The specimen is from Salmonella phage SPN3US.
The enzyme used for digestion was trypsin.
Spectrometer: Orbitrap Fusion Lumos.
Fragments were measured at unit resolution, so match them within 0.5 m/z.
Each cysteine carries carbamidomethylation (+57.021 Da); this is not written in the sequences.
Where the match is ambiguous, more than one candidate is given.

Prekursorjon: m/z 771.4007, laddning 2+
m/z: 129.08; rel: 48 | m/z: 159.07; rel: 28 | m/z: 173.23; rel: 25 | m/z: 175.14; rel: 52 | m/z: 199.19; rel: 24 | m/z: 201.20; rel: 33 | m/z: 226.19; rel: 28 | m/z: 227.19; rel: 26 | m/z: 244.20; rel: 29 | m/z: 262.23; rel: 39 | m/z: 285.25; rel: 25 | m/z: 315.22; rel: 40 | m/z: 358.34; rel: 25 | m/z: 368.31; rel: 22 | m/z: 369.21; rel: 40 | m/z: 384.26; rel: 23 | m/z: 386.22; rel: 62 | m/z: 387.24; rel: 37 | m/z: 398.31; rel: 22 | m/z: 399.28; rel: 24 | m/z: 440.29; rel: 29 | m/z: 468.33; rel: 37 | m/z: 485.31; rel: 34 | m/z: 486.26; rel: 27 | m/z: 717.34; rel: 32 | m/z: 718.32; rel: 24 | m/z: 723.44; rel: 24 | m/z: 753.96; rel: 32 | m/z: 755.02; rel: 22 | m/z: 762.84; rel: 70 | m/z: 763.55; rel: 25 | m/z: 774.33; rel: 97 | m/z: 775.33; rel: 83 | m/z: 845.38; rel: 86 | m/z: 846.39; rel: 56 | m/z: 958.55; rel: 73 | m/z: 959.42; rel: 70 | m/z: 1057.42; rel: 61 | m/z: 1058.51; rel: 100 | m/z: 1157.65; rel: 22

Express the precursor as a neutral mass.
It comes to 1540.787 Da, via (m/z − 1.00728) × 2.

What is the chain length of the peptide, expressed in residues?
A total of 15 residues.

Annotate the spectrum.
y1+ +R: 175.14
y2+ +S: 262.23
y6+: 717.34
y7+ +G: 774.33
y8+ +A: 845.38
y9+ +I: 958.55
y10+ +V: 1057.42
b2+ +SL: 201.20
b3+ +N: 315.22
b4+ +A: 386.22
b5+ +V: 485.31
y2-H2O+: 244.20
b4-H2O+: 368.31
b4-NH3+: 369.21
b5-NH3+: 468.33
a2+: 173.23
a4+: 358.34
y8+ isotope: 846.39

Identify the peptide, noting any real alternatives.
SLNAVVIAGPENDSR, firm